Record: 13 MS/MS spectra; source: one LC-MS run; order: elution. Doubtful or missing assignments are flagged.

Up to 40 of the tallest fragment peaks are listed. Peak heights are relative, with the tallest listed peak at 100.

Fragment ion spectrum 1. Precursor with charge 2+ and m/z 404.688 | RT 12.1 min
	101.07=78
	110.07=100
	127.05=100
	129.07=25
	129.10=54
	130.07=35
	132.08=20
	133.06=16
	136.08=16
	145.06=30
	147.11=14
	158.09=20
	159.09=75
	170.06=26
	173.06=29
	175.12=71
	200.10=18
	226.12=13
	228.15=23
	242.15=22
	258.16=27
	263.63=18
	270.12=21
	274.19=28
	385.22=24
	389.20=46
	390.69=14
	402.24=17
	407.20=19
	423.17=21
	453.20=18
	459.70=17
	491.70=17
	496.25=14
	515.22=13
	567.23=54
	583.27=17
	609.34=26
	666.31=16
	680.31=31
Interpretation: GALC[Carbamidomethyl]MEK
Assignment confidence: leaning
Other candidates: none
Fragment annotation: 101.07 (a2), 129.07 (b2), 129.10 (y1-H2O), 147.11 (y1), 407.20 (y3), 567.23 (y4), 680.31 (y5)

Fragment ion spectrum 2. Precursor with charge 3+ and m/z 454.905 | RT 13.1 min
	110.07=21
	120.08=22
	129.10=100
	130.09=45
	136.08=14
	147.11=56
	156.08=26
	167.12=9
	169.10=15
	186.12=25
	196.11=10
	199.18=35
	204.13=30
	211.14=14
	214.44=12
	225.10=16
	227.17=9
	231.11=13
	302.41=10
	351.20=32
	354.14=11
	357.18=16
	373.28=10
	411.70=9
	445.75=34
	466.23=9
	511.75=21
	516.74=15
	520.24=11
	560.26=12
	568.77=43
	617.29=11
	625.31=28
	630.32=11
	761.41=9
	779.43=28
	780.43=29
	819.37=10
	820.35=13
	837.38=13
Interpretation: ILNK[Carbamidomethyl]QQDDFGK
Assignment confidence: fairly confident
Other candidates: none
Calculated mass: 1361.6939 Da
Share of listed intensity explained: 57%
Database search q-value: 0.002
Fragment annotation: 120.08 (imm(F)), 129.10 (y1-H2O), 130.09 (y1-NH3), 147.11 (y1), 186.12 (y2-H2O), 199.18 (a2), 204.13 (y2), 227.17 (b2), 351.20 (y3), 466.23 (y4), 511.75 (y8²⁺), 560.26 (y9-NH3²⁺), 568.77 (y9²⁺), 625.31 (y10²⁺), 820.35 (y7-NH3), 837.38 (y7)

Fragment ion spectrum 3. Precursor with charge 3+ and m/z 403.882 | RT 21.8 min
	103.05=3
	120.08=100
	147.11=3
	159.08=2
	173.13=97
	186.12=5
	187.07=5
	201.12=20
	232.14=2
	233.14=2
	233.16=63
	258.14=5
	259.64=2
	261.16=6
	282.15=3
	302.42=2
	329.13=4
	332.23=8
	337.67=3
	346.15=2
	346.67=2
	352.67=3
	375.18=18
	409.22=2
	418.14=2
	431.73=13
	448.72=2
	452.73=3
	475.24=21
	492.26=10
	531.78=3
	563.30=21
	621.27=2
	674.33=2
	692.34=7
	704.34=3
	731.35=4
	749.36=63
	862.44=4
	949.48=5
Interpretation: FISLGEAC[Carbamidomethyl]K[Carbamidomethyl]K
Assignment confidence: leaning
Other candidates: FISLGEAC[Carbamidomethyl]KK[Carbamidomethyl] (doubtful)
Fragment annotation (best match): 120.08 (imm(F)), 147.11 (y1), 159.08 (internal GE-CO), 173.13 (internal IS-CO), 187.07 (internal GE), 201.12 (internal IS), 233.16 (a2), 258.14 (internal SLG), 261.16 (b2), 282.15 (y4²⁺), 332.23 (y2), 337.67 (y5-H2O²⁺), 346.15 (internal C[Carbamidomethyl]K[Carbamidomethyl]), 346.67 (y5²⁺), 375.18 (y6²⁺), 418.14 (internal GEAC[Carbamidomethyl]), 431.73 (y7²⁺), 475.24 (y8²⁺), 492.26 (y3), 531.78 (y9²⁺), 563.30 (y4), 674.33 (y5-H2O), 692.34 (y5), 731.35 (y6-H2O), 749.36 (y6), 862.44 (y7), 949.48 (y8)

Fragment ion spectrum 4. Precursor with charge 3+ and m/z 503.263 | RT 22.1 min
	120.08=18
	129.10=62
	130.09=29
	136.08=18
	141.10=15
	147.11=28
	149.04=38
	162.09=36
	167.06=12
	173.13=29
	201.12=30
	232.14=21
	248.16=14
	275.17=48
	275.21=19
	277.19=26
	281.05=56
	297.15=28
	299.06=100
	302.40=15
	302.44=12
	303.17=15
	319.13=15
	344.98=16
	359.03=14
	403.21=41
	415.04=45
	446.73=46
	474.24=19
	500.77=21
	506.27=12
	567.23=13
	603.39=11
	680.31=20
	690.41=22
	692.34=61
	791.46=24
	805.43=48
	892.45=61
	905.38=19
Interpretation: [Delta:H(2)C(2)]-IYGNQDTSSQLKK
Assignment confidence: fairly confident
Other candidates: none
Calculated mass: 1506.7678 Da
Share of listed intensity explained: 24%
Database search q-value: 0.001
Fragment annotation: 129.10 (y1-H2O), 130.09 (y1-NH3), 136.08 (imm(Y)), 147.11 (y1), 275.17 (a2), 275.21 (y2), 303.17 (b2), 474.24 (b4), 690.41 (y6), 791.46 (y7)

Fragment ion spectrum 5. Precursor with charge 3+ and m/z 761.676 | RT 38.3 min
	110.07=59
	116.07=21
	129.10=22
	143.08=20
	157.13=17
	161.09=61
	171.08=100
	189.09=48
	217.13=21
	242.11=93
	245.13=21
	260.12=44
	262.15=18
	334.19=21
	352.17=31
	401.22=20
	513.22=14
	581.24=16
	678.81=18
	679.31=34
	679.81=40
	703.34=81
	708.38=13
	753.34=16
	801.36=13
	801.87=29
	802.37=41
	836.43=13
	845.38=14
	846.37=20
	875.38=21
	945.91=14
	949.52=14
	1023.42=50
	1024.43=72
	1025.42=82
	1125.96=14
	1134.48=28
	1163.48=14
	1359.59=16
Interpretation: KYTYN[Deamidated]YEAESSSGVPGTADSR
Assignment confidence: tentative
Other candidates: none
Fragment annotation: 245.13 (y2-NH3), 262.15 (y2), 352.17 (y7²⁺), 703.34 (y7), 945.91 (y18²⁺), 1163.48 (b9)

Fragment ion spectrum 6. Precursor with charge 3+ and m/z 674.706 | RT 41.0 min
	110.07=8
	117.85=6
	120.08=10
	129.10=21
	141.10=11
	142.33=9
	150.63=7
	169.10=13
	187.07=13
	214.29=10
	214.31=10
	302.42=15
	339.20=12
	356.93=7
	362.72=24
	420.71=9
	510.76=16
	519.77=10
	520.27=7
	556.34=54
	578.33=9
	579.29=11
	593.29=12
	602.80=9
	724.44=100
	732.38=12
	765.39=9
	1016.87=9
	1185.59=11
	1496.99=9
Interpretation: ANAGK[Carboxymethyl]PKDPTFIPAPIQAK
Assignment confidence: doubtful
Other candidates: ANAGKPK[Carboxymethyl]DPTFIPAPIQAK (doubtful)
Fragment annotation (best match): 120.08 (imm(F)), 129.10 (y1-H2O), 141.10 (internal PA-CO), 169.10 (internal PA), 339.20 (internal PIQ), 362.72 (y7²⁺), 420.71 (b8²⁺), 510.76 (b10-H2O²⁺), 519.77 (b10²⁺), 556.34 (y5), 578.33 (internal PAPIQA), 579.29 (b6-H2O), 593.29 (b11²⁺), 724.44 (y7), 1185.59 (b11)

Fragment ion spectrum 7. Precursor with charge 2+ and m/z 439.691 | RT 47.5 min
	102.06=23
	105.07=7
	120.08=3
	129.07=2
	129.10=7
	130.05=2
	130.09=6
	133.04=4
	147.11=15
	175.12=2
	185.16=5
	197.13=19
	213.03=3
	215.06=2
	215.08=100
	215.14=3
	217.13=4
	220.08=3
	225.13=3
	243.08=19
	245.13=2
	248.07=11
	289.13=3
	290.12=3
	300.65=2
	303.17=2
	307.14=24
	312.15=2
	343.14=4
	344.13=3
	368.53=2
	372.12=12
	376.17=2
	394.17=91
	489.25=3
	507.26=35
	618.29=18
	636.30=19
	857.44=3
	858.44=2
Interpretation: C[Pyro-carbamidomethyl]VEISC[Carbamidomethyl]K
Assignment confidence: leaning
Other candidates: none
Fragment annotation: 102.06 (imm(E)), 129.10 (y1-H2O), 130.09 (y1-NH3), 133.04 (imm(C(cam))), 147.11 (y1), 215.08 (a2), 220.08 (internal SC[Carbamidomethyl]-CO), 243.08 (b2), 245.13 (y4-H2O²⁺), 248.07 (internal SC[Carbamidomethyl]), 289.13 (y2-H2O), 290.12 (y2-NH3), 307.14 (y2), 344.13 (a3), 372.12 (b3), 376.17 (y3-H2O), 394.17 (y3), 489.25 (y4-H2O), 507.26 (y4), 618.29 (y5-H2O), 636.30 (y5)

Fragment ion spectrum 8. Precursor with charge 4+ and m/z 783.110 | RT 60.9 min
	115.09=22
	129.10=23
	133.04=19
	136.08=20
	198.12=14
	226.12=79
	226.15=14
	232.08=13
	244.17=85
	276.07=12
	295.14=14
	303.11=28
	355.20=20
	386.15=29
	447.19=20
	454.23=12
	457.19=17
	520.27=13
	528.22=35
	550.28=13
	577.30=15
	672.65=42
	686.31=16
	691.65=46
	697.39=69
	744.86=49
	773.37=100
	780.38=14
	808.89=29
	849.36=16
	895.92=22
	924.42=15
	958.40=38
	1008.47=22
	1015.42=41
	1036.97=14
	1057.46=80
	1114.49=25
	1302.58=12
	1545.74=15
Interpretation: KLYDYC[Carbamidomethyl]DVPQC[Carbamidomethyl]AAPSFDC[Carbamidomethyl]GK[Carbamidomethyl]PQVEPK
Assignment confidence: tentative
Other candidates: none
Fragment annotation: 129.10 (y1-H2O), 133.04 (imm(C(cam))), 136.08 (imm(Y)), 198.12 (internal PQ-CO), 226.12 (internal PQ), 226.15 (y2-H2O), 232.08 (internal C[Carbamidomethyl]A), 244.17 (y2), 276.07 (internal C[Carbamidomethyl]D), 303.11 (internal C[Carbamidomethyl]AA), 355.20 (y3-H2O), 386.15 (internal PQC[Carbamidomethyl]), 447.19 (internal PSFD), 454.23 (internal PQVE), 457.19 (internal PQC[Carbamidomethyl]A), 520.27 (b4), 528.22 (internal PQC[Carbamidomethyl]AA), 550.28 (y9²⁺), 691.65 (y18³⁺), 697.39 (y6), 773.37 (y13²⁺), 808.89 (y14²⁺), 924.42 (y16²⁺), 958.40 (b7), 1036.97 (y18²⁺), 1057.46 (b8), 1545.74 (y13)

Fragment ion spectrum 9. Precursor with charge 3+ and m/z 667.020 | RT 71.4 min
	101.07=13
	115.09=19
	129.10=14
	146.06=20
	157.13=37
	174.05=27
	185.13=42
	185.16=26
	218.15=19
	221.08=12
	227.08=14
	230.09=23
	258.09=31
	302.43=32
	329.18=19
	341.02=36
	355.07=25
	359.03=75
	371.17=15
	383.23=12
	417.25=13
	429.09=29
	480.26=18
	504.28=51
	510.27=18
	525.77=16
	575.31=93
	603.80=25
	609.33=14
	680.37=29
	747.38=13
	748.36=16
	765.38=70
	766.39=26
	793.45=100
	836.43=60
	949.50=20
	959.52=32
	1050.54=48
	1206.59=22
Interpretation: LAVTTHGLPC[Carbamidomethyl]LAW[Trp->Kynurenin]ASAQAK
Assignment confidence: fairly confident
Other candidates: none
Calculated mass: 1998.0357 Da
Share of listed intensity explained: 58%
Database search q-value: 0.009
Fragment annotation: 101.07 (imm(Q)), 129.10 (y1-H2O), 157.13 (a2), 185.13 (b2), 218.15 (y2), 230.09 (internal PC[Carbamidomethyl]-CO), 258.09 (internal PC[Carbamidomethyl]), 329.18 (y3-NH3), 371.17 (internal LPC[Carbamidomethyl]), 417.25 (y4), 504.28 (y5), 525.77 (b10²⁺), 575.31 (y6), 603.80 (y11²⁺), 680.37 (b7), 748.36 (y7-NH3), 793.45 (b8), 836.43 (y8), 949.50 (y9), 1050.54 (b10), 1206.59 (y11)

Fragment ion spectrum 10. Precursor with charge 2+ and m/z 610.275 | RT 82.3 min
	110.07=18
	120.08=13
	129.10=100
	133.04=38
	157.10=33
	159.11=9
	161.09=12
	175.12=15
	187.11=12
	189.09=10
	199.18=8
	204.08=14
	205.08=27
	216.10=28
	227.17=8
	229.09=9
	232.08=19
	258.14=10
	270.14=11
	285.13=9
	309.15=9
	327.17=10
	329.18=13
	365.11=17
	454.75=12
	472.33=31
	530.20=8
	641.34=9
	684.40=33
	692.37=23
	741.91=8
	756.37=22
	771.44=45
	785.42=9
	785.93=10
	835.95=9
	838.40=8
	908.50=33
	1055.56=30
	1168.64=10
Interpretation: LLNNWDVC[Carbamidomethyl]AD
Assignment confidence: fairly confident
Other candidates: none
Calculated mass: 1218.5339 Da
Share of listed intensity explained: 18%
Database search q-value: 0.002
Fragment annotation: 133.04 (imm(C(cam))), 199.18 (a2), 205.08 (y2), 227.17 (b2), 365.11 (y3), 641.34 (b5), 756.37 (b6), 838.40 (b7-NH3)

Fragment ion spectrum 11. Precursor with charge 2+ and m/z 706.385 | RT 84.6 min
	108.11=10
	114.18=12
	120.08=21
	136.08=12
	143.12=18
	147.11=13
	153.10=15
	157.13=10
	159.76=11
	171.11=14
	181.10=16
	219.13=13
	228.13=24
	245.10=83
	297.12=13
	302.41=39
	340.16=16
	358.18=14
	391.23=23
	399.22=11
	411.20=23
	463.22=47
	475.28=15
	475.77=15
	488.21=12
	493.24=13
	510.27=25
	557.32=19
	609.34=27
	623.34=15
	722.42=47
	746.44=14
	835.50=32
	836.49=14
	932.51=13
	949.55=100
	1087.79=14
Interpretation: VPNQGIIINPM[Oxidation]LS
Assignment confidence: fairly confident
Other candidates: none
Calculated mass: 1410.7541 Da
Share of listed intensity explained: 41%
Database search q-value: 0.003
Fragment annotation: 219.13 (y2), 340.16 (internal PNQ), 358.18 (internal PM[Oxidation]L), 399.22 (y4-CH4SO), 463.22 (y4), 510.27 (internal PNQGI), 609.34 (b6), 722.42 (b7), 835.50 (b8), 932.51 (b9-NH3), 949.55 (b9)

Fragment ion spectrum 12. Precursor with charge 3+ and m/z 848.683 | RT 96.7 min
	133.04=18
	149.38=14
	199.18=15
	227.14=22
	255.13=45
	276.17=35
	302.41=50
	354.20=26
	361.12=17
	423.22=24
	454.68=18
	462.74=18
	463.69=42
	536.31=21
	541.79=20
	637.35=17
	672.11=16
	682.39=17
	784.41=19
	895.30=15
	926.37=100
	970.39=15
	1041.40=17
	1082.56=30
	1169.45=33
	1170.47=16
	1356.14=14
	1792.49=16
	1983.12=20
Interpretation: [Delta:H(2)C(2)]-EVVSLTEAC[Carbamidomethyl]C[Carbamidomethyl]AEGADPDC[Carbamidomethyl]YDTR
Assignment confidence: tentative
Other candidates: none
Fragment annotation: 133.04 (imm(C(cam))), 227.14 (a2), 255.13 (b2), 276.17 (y2), 354.20 (b3), 361.12 (internal EAC[Carbamidomethyl]), 423.22 (b4-H2O), 454.68 (y7-H2O²⁺), 463.69 (y7²⁺), 536.31 (b5-H2O), 637.35 (b6-H2O), 784.41 (b7), 926.37 (y7), 1041.40 (y8), 1169.45 (y10)

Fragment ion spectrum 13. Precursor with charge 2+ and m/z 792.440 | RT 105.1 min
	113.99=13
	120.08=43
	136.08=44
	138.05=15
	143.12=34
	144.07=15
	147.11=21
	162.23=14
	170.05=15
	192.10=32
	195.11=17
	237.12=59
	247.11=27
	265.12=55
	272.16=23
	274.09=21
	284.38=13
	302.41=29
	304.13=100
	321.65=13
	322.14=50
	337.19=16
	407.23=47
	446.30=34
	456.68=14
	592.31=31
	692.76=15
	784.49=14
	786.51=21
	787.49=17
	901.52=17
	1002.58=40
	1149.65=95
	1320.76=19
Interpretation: YTGIFTDQVLSVLK
Assignment confidence: confident
Other candidates: none
Calculated mass: 1582.8607 Da
Share of listed intensity explained: 59%
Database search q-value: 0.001
Fragment annotation: 120.08 (imm(F)), 136.08 (imm(Y)), 147.11 (y1), 237.12 (a2), 247.11 (b2-H2O), 265.12 (b2), 272.16 (internal TGI), 304.13 (b3-H2O), 322.14 (b3), 446.30 (y4), 786.51 (y7), 1002.58 (y9), 1149.65 (y10)

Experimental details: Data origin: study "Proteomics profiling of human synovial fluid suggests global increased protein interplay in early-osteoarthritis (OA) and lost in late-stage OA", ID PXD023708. Sample organism: Homo sapiens. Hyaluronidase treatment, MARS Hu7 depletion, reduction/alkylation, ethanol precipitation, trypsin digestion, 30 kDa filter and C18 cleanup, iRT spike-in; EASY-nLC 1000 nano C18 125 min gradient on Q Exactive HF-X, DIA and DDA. Conditions of this sample: material: synovial fluid; clinical group: knee osteoarthritis. Cleavage enzyme: trypsin. These are HCD spectra acquired on Q Exactive HF-X.